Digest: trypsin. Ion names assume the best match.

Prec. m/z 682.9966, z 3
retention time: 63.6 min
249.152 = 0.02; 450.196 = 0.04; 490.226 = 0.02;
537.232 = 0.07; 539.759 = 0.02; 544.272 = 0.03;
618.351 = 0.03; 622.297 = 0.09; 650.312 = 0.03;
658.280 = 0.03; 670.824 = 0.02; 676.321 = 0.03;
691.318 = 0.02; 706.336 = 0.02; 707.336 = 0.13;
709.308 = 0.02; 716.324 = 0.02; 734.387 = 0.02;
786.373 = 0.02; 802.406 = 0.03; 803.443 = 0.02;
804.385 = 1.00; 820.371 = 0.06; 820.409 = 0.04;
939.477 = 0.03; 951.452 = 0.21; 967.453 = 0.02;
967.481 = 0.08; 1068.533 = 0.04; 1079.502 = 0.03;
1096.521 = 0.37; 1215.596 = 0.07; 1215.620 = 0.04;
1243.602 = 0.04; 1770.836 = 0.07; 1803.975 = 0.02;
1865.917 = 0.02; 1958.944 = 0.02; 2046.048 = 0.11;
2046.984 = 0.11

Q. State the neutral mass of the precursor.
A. Result 2045.968 Da; calc: (m/z − 1.00728) × 3.

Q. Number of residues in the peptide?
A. 18 residues long.

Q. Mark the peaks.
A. 450.20 [y4]; 537.23 [y5 +S]; 650.31 [y6 +L]; 707.34 [y7 +G]; 804.39 [y8 +P]; 951.45 [y9 +F]; 1770.84 [y16]; 618.35 [b5]; 820.41 [b7 +DS]; 967.48 [b8 +F]; 1096.52 [b9 +E]; 1243.60 [b10 +F]; 622.30 [b10²⁺]; 670.82 [b11²⁺ +P]; 786.37 [y8-H2O]; 820.37 [y15-NH3²⁺]; 1865.92 [y17-H2O]; 802.41 [b7-H2O]; 1079.50 [b9-NH3]; 539.76 [b9-H2O²⁺]; 1068.53 [a9]; 1215.60 [a10]

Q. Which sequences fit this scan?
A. YLNKVDSFEFPGLSGMDK [99%]

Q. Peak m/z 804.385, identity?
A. The peak at m/z 804.385 belongs to y8, i.e. the last 8 residues (PGLSGMDK), charge 1+.

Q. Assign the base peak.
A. The peak at m/z 804.385 is y8: the last 8 residues (PGLSGMDK), charge 1+.